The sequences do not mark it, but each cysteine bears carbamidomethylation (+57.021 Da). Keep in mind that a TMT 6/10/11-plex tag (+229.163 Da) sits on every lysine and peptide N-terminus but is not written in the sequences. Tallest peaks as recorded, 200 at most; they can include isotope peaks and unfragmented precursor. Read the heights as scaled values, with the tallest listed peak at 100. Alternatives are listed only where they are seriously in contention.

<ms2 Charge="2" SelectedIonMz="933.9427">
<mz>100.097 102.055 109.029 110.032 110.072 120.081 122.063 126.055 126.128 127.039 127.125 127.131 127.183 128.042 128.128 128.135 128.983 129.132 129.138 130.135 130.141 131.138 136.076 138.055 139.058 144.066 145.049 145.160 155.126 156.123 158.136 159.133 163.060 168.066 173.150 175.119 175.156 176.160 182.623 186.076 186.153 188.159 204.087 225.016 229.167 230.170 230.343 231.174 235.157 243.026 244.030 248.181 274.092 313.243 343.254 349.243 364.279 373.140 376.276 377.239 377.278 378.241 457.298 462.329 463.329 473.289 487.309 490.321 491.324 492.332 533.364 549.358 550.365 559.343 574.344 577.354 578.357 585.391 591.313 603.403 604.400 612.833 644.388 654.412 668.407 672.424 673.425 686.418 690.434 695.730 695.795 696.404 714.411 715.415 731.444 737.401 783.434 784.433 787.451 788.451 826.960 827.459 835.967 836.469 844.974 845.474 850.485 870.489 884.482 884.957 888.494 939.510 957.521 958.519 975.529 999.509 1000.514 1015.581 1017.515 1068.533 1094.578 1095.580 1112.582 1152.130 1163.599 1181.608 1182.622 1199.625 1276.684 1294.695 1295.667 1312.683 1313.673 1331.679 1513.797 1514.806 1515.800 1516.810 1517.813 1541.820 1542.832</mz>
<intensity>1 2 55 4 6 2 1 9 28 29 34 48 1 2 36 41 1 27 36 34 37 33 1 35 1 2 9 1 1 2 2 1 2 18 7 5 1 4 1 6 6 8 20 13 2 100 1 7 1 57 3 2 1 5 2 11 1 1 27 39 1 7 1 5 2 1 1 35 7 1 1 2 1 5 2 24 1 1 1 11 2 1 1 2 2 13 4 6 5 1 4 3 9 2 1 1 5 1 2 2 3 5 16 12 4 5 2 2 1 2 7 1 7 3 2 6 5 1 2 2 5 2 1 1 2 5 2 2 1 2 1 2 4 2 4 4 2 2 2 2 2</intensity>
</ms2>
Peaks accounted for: y1 +K (376.276), y3 +LN (603.403), b1 +F (377.239), b2 +L (490.321), b3 +S (577.354), b4 +H (714.411), y2-NH3 (473.289), y3-H2O (585.391), y4-H3PO4 (672.424), y5-H3PO4 (787.451), y6-H3PO4 (888.494), b3-H2O (559.343), b4-H2O (696.404), b5-H3PO4 (783.434), b6-H3PO4 (884.482), b7-H3PO4 (999.509), a1 (349.243), a2 (462.329), a3 (549.358), a4 (686.418), p-H3PO4++ (884.957), imm H (110.072), imm F (120.081), intact tag (230.170), reporter ion (126.128), reporter ion (127.125), reporter ion (127.131), reporter ion (128.128), reporter ion (128.135), reporter ion (129.132), reporter ion (129.138), reporter ion (130.135), reporter ion (130.141), reporter ion (131.138), intact tag isotope (231.174), y1 isotope (377.278), b1 isotope (378.241), a2 isotope (463.329), b2 isotope (491.324), b2 2nd isotope (492.332), a3 isotope (550.365), b3 isotope (578.357), y3 isotope (604.400), y4-H3PO4 isotope (673.425), b4 isotope (715.415), b5-H3PO4 isotope (784.433), y5-H3PO4 isotope (788.451), b7-H3PO4 isotope (1000.514)
Leading candidate: FLSHS[+79.9663]TDS[+79.9663]LNK - probable, 85%; FLS[+79.9663]HSTDS[+79.9663]LNK - unlikely, 15%
Mods: phosphorylation on S5 and phosphorylation on S8; Formula: C70[13C]8H127N17[15N]2O29P2; Calculated monoisotopic mass: 1865.8731 Da; Precursor mass error: -1.2 ppm; Share of listed intensity explained: 60%; Backbone bonds with an ion: 6 of 10; Neutral mass: 1865.871 Da

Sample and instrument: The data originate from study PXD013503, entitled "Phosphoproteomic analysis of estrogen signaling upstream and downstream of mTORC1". Sample from Homo sapiens. Sample details: strain: MCF-7; material: cells; mixed conditions: estrogen; estrogen plus rapamycin. Acquired on Q Exactive.